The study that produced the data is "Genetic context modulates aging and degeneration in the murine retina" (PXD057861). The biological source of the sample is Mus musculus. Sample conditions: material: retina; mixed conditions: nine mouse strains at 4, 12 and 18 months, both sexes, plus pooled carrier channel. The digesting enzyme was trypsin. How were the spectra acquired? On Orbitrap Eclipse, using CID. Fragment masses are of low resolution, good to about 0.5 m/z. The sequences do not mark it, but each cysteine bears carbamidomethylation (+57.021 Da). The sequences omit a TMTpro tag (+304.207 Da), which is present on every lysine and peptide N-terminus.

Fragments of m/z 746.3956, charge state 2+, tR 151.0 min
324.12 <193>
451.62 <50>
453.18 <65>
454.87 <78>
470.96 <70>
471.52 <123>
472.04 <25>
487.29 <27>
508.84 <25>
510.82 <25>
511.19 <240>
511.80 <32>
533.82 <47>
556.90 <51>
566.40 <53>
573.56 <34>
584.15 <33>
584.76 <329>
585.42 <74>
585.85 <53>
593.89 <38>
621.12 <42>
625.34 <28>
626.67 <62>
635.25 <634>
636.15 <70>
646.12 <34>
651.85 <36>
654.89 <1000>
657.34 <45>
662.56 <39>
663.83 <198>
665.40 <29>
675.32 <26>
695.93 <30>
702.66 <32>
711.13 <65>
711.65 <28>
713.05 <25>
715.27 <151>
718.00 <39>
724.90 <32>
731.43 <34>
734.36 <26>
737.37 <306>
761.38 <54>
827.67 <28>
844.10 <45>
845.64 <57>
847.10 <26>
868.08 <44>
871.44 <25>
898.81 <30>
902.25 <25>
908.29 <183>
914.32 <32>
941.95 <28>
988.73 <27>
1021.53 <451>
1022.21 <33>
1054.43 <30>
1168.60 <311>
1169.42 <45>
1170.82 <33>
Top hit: GGDINFLFTGF
ID confidence: very strong
Mods: only the fixed ones; Calculated mass: 1490.7730 Da; Precursor error: +2.4 ppm; Share of listed intensity explained: 29%; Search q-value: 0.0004; Protein's organism: Mus musculus; Precursor neutral mass: 1490.777 Da
Fragment assignments:
324.12 <193> y3
451.62 <50> unknown
453.18 <65> y4-H2O
454.87 <78> unknown
470.96 <70> unknown
471.52 <123> y4
472.04 <25> unknown
487.29 <27> unknown
508.84 <25> unknown
510.82 <25> unknown
511.19 <240> unknown
511.80 <32> unknown
533.82 <47> unknown
556.90 <51> unknown
566.40 <53> unknown
573.56 <34> unknown
584.15 <33> y5
584.76 <329> unknown
585.42 <74> unknown
585.85 <53> unknown
593.89 <38> unknown
621.12 <42> unknown
625.34 <28> unknown
626.67 <62> unknown
635.25 <634> unknown
636.15 <70> unknown
646.12 <34> unknown
651.85 <36> unknown
654.89 <1000> unknown
657.34 <45> unknown
662.56 <39> unknown
663.83 <198> unknown
665.40 <29> unknown
675.32 <26> unknown
695.93 <30> unknown
702.66 <32> unknown
711.13 <65> unknown
711.65 <28> unknown
713.05 <25> unknown
715.27 <151> unknown
718.00 <39> unknown
724.90 <32> unknown
731.43 <34> y6
734.36 <26> unknown
737.37 <306> prec-H2O(2+)
761.38 <54> b5
827.67 <28> unknown
844.10 <45> unknown
845.64 <57> unknown
847.10 <26> unknown
868.08 <44> unknown
871.44 <25> unknown
898.81 <30> unknown
902.25 <25> unknown
908.29 <183> b6
914.32 <32> unknown
941.95 <28> unknown
988.73 <27> unknown
1021.53 <451> b7
1022.21 <33> unknown
1054.43 <30> unknown
1168.60 <311> b8
1169.42 <45> b8+i
1170.82 <33> unknown